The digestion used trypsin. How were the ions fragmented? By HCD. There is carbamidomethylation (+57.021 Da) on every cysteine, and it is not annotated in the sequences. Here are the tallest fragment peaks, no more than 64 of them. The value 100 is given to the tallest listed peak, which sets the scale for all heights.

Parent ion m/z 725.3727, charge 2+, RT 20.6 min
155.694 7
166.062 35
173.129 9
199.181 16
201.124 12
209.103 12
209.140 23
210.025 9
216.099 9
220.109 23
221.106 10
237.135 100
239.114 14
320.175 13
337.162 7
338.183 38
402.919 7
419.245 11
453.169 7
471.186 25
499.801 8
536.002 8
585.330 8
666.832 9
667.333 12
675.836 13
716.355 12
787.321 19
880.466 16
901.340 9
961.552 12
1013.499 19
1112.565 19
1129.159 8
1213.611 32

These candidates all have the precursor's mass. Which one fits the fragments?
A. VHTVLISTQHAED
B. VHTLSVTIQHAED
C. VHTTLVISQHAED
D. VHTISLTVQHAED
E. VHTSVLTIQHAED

Option A. The counts of b and y ions that match are 8 for A, 6 for B, 6 for C, 6 for D and 6 for E.

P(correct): 99%
Fragment annotation: 471.186 = y4+, 787.321 = y7+, 1013.499 = y9+, 1112.565 = y10+, 1213.611 = y11+, 675.836 = y12++, 237.135 = b2+, 338.183 = b3+, 453.169 = y4-H2O+, 666.832 = y12-H2O++, 667.333 = y12-NH3++, 320.175 = b3-H2O+, 419.245 = b4-H2O+, 961.552 = b9-H2O+, 585.330 = b11-H2O++, 209.140 = a2+, 716.355 = parent-H2O++, 173.129 = internal-TV-CO, 201.124 = internal-TV, 209.103 = internal-HA, 221.106 = internal-HT-H2O, 239.114 = internal-HT, 337.162 = internal-QHA